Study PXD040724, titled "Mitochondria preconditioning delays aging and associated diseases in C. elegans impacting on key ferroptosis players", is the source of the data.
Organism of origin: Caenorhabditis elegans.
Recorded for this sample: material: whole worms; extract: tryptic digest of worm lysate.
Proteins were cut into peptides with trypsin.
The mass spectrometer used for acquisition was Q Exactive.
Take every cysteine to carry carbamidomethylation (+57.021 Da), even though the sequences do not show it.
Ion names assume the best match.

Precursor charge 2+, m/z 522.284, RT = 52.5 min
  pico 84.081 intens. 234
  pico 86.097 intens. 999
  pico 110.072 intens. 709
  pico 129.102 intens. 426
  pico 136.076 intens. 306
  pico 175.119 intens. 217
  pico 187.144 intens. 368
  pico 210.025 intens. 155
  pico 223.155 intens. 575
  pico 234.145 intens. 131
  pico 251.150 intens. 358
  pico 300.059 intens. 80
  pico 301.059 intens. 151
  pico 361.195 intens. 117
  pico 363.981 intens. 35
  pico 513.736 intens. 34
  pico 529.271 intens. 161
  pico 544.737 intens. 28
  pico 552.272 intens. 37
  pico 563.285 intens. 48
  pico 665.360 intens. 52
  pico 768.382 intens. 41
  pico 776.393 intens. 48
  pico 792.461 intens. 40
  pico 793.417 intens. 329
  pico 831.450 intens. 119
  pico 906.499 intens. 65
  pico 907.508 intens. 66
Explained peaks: 175.12 -> y1 +R, 552.27 -> y4 +FTE, 665.36 -> y5 +L, 793.42 -> y6 +Q, 906.50 -> y7 +L, 251.15 -> b2 +HL, 776.39 -> y6-NH3, 361.20 -> b3-H2O, 223.16 -> a2, 86.10 -> L/I immonium, 110.07 -> H immonium, 907.51 -> y7 M+1
Suggested sequence: HLQLFTER
Reliability: almost certain
Mods: none | Elemental formula: C47H74N14O13 | Monoisotopic mass: 1042.5560 Da | From protein: DNA replication licensing factor mcm-5 (mcm-5, Q21902) | Location: 245-252 | Taxon: Caenorhabditis elegans | Measured neutral mass: 1042.553 Da